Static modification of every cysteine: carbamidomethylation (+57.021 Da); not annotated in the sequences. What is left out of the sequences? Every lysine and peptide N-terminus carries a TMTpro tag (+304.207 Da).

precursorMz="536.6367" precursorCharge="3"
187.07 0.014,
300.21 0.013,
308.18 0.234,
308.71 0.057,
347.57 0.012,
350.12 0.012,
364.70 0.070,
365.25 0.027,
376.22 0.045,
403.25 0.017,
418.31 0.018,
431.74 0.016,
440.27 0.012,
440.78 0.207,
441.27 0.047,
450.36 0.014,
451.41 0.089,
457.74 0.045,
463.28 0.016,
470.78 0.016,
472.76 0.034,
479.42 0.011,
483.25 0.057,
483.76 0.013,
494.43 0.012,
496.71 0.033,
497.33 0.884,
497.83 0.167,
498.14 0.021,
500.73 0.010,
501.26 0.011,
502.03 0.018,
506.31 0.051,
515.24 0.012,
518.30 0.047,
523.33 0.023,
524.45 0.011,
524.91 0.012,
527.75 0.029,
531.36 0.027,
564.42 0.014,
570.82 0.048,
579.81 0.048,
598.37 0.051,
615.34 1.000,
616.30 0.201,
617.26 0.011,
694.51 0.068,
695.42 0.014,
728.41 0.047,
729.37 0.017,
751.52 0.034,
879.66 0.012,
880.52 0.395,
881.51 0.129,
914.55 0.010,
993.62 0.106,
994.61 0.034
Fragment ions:
518.30  y4
615.34  y5
308.18  y5++
728.41  y6
364.70  y6++
457.74  y8++
531.36  b2
694.51  b3
751.52  b4
880.52  b5
440.78  b5++
993.62  b6
497.33  b6++
598.37  y5-NH3
616.30  y5 13C
695.42  b3 13C
729.37  y6 13C
881.51  b5 13C
994.61  b6 13C
Top hit: LLYGEIPDVER
Conf.: 99%
Elemental formula: C67[13C]7H119N15[15N]2O22; Monoisotopic mass: 1606.8891 Da; Matched intensity: 77%; Bond coverage: 6 of 10; Species: Streptomyces formicae; Neutral mass: 1606.888 Da

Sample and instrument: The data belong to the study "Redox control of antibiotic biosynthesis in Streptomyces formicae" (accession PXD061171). Species of origin: Streptomyces formicae. Sample details: material: whole-cell biomass; medium: SFM agar; time: 5 days growth. The digest was prepared with trypsin. Acquisition details: instrument Orbitrap Eclipse, fragmentation CID. Expect fragment mass errors of up to 0.5 m/z.